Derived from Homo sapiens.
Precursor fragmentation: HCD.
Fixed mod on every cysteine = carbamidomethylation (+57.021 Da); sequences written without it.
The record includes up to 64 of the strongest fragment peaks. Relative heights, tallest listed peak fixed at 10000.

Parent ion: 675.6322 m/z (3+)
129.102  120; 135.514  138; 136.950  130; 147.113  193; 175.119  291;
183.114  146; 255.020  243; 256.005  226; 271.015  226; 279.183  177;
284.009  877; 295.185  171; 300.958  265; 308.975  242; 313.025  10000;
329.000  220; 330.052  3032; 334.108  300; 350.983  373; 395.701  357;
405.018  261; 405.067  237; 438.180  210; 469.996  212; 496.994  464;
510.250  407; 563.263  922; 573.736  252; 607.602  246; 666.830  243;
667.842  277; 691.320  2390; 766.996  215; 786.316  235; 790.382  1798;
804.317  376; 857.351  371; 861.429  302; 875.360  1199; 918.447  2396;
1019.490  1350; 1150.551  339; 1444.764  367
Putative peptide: GEM(ox)GAGDGLAMTGAVQEQMR
Conf.: 99%
Also possible: none
Mods: oxidation on M3; Molecular formula: C79H133N25O31S3; Calculated mass: 2023.8761 Da; Precursor error: -0.7 ppm; Intensity explained: 41%; Source protein: CDC42 small effector protein 1 (CDC42SE1, Q9NRR8); Protein positions: 45-64; Taxon: Homo sapiens; Observed mass: 2023.875 Da; Residues whose order the peaks leave open: G1-M3, G4-G8, E17-M19
Ion assignments: {"y1 +R": 175.119, "y4 +EQM": 563.263, "y5 +Q": 691.320, "y6 +V": 790.382, "y6^2": 395.701, "y7 +A": 861.429, "y8 +G": 918.447, "y9 +T": 1019.490, "y9^2": 510.250, "y10 +M": 1150.551, "y12^2 +LA": 667.842, "b3 +GEM(ox)": 334.108, "b9": 804.317, "b10 +A": 875.360, "b9-H2O": 786.316, "b10-H2O": 857.351}